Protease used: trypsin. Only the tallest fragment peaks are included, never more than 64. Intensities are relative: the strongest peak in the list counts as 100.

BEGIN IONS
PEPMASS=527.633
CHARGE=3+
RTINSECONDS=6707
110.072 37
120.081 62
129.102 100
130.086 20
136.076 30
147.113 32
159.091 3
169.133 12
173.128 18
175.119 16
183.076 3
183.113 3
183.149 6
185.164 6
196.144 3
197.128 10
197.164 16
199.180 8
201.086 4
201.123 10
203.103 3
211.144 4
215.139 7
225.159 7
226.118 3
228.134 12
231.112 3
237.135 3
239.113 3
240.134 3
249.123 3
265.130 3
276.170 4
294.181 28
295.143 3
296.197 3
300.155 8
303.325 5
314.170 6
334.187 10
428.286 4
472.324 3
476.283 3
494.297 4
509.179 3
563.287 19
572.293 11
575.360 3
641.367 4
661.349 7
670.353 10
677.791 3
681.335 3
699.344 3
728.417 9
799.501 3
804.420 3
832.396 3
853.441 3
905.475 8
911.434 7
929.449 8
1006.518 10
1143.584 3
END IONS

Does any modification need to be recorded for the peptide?
Modifications to report: none.

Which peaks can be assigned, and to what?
{"y1": 147.113, "y2": 294.181, "y3++": 197.128, "y4": 494.297, "y5": 641.367, "y6": 804.420, "y7": 905.475, "y8": 1006.518, "y9": 1143.584, "y9++": 572.293, "y11++": 670.353, "b5": 575.360, "y1-H2O": 129.102, "y1-NH3": 130.086, "y2-H2O": 276.170, "y4-H2O": 476.283, "y9-H2O++": 563.287, "y11-H2O++": 661.349, "b2-NH3": 225.159, "b4-NH3++": 211.144, "int. TV-CO": 173.128, "int. TV-H2O": 183.113, "int. TV": 201.123, "int. TT": 203.103, "int. FT-H2O": 231.112, "int. VH": 237.135, "int. HT": 239.113, "int. FT": 249.123, "int. PVH": 334.187, "int. PVHTTY": 699.344, "H immonium": 110.072, "F immonium": 120.081, "Y immonium": 136.076}

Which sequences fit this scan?
KLPVHTTYFTVFK, probability 99%

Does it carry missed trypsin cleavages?
Missed sites: 1, after K1.

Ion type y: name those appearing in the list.
y1, y2, y3, y4, y5, y6, y7, y8, y9 and y11.